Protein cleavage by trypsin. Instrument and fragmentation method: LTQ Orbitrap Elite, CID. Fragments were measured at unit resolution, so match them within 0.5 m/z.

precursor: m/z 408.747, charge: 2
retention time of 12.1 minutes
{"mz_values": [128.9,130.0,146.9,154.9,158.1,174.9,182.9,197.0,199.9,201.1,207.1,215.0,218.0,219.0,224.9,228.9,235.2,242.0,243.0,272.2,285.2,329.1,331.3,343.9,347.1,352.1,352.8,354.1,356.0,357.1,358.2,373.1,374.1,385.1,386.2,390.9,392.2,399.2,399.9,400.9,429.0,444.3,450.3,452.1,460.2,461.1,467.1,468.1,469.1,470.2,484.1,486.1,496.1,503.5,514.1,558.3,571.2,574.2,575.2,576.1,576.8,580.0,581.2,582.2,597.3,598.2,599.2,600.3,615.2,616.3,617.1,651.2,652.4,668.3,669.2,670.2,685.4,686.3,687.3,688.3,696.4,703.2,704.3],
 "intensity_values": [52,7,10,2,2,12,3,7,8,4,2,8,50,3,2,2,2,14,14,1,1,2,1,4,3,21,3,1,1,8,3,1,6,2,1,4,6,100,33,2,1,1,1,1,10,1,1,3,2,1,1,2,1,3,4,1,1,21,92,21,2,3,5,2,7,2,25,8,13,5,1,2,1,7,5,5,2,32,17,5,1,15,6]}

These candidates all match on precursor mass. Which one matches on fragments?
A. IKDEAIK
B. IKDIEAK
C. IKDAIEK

Selected: B, IKDIEAK. Matching the b and y ions to the spectrum gives 10 for A, 13 for B and 9 for C.

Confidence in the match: 99%
Annotation: 128.9 is y1-H2O; 146.9 is y1; 199.9 is y2-H2O; 218.0 is y2; 242.0 is b2; 347.1 is y3; 352.1 is y6^2; 357.1 is b3; 399.9 is parent-H2O^2; 460.2 is y4; 461.1 is y4 iso1; 575.2 is y5; 576.1 is y5 iso1; 581.2 is b5-H2O; 599.2 is b5; 600.3 is b5 iso1; 670.2 is b6; 686.3 is y6-NH3; 687.3 is y6-NH3 iso1; 703.2 is y6; 704.3 is y6 iso1